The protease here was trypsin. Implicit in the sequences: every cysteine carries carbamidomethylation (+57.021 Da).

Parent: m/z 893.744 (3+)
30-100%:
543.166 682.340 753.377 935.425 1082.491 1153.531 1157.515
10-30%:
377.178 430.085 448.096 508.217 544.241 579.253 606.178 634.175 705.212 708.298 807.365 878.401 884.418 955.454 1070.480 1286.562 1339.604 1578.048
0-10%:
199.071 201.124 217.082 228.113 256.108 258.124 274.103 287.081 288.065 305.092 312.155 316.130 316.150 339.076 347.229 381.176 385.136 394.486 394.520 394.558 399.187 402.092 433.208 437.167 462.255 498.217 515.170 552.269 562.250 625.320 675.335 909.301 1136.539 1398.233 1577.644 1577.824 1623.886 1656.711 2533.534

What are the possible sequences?
ESISYLQSLDAWESDAMAGYDTVK
ID confidence: very strong, 99%

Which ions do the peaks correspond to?
347.229 is y3 +TVK, 462.255 is y4 +D, 625.320 is y5 +Y, 682.340 is y6 +G, 753.377 is y7 +A, 884.418 is y8 +M, 955.454 is y9 +A, 1070.480 is y10 +D, 1157.515 is y11 +S, 1286.562 is y12 +E, 217.082 is b2 +ES, 1136.539 is b10, 199.071 is b2-H2O, 312.155 is b3-H2O, 399.187 is b4-H2O, 562.250 is b5-H2O, 675.335 is b6-H2O, 274.103 is SDA internal, 316.150 is SLD internal, 437.167 is GYDT internal

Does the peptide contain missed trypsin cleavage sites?
None.

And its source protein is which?
Kettin/titin-related protein (A0A5K4F288), residues 665 to 688; the same sequence is also encoded elsewhere (other genes: 1).

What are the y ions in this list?
y3, y4, y5, y6, y7, y8, y9, y10, y11 and y12.

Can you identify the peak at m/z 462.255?
m/z 462.255 = y4; the last 4 residues (DTVK), charge 1+.